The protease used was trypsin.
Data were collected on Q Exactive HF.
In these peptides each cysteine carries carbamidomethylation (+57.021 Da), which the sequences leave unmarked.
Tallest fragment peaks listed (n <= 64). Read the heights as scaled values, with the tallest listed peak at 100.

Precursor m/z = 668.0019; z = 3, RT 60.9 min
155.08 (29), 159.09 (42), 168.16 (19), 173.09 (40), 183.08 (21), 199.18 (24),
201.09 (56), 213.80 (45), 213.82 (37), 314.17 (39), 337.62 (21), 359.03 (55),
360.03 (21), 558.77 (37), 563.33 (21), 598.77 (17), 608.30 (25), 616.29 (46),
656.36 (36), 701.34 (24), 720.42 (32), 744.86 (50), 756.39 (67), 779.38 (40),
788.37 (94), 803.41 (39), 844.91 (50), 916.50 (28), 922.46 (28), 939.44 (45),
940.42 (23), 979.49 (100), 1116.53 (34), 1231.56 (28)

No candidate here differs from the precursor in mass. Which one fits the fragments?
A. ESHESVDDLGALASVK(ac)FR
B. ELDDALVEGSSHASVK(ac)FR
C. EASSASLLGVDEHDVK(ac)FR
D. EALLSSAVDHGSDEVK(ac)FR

Option D: EALLSSAVDHGSDEVK(ac)FR. Matched b and y ions per candidate: 0 for A, 1 for B, 1 for C and 12 for D.

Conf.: very strong, 99%
Peak labels: 173.09 -> a2, 183.08 -> b2-18, 201.09 -> b2, 314.17 -> b3, 558.77 -> y9^2+, 616.29 -> y10^2+, 701.34 -> y12^2+, 744.86 -> y13^2+, 788.37 -> y14^2+, 844.91 -> y15^2+, 922.46 -> y7, 979.49 -> y8, 1116.53 -> y9, 1231.56 -> y10